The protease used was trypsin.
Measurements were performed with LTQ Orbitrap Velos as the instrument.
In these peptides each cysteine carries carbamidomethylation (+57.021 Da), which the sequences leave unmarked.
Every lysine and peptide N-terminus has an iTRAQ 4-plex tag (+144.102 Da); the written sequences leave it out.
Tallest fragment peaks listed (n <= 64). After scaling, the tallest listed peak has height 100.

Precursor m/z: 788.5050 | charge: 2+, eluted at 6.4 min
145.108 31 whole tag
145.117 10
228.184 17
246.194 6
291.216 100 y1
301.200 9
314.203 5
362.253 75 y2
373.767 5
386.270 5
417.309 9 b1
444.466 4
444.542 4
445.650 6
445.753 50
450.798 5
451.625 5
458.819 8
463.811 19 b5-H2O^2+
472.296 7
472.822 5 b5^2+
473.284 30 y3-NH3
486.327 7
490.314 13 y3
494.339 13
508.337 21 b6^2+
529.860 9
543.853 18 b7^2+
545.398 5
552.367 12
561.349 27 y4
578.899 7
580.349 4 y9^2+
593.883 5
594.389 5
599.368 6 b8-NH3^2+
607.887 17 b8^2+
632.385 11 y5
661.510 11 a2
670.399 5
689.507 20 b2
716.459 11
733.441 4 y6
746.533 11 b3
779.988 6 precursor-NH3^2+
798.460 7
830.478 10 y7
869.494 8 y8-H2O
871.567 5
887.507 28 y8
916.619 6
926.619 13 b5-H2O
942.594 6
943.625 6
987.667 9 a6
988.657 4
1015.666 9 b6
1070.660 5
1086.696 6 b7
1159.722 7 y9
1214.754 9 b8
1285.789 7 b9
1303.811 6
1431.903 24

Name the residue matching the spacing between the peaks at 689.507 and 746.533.
Observed difference: 57.026. Matching residue: glycine (G). Residue mass: 57.021.

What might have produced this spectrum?
KKGPTAAQAK [very high]

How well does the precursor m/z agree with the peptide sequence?
By calculation the m/z is 788.5050, which means an error of -0.1 ppm.

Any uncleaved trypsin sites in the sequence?
2, on the C-terminal side of K1 and K2.

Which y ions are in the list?
y1, y2, y3, y4, y5, y6, y7, y8 and y9.